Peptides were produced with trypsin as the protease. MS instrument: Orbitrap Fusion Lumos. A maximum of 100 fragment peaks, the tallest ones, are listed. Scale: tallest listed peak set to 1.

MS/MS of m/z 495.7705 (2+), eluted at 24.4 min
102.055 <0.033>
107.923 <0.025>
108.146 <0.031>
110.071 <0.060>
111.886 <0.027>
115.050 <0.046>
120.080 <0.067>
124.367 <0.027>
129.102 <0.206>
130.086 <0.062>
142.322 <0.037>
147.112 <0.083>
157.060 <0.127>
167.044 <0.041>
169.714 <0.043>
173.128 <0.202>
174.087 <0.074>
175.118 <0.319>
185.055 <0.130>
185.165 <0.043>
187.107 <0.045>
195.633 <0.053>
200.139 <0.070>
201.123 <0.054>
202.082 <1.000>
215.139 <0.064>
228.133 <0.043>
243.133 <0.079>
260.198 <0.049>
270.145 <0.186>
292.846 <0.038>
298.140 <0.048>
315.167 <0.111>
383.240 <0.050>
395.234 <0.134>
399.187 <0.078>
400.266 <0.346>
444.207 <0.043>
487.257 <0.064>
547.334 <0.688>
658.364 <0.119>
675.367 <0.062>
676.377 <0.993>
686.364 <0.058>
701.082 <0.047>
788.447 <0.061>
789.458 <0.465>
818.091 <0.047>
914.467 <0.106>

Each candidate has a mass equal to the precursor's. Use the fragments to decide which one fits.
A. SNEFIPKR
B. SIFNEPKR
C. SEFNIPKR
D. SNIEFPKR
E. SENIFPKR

D, namely SNIEFPKR. For the b and y ions, the match counts are 5 for A, 3 for B, 2 for C, 9 for D and 4 for E.

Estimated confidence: secure
Annotation:
b2 202.08
y5 676.38
y4 547.33
y6 789.46
y3 400.27
y1 175.12
y6^2+ 395.23
b2-NH3 185.06
y5-H2O 658.36
b3 315.17
internal-IE 243.13
a2 174.09
internal-NI-CO 200.14
immonium F 120.08
precursor-NH3^2+ 487.26
internal-IE-CO 215.14
y3-NH3 383.24
b3-NH3 298.14
b4 444.21
internal-NI 228.13
immonium E 102.06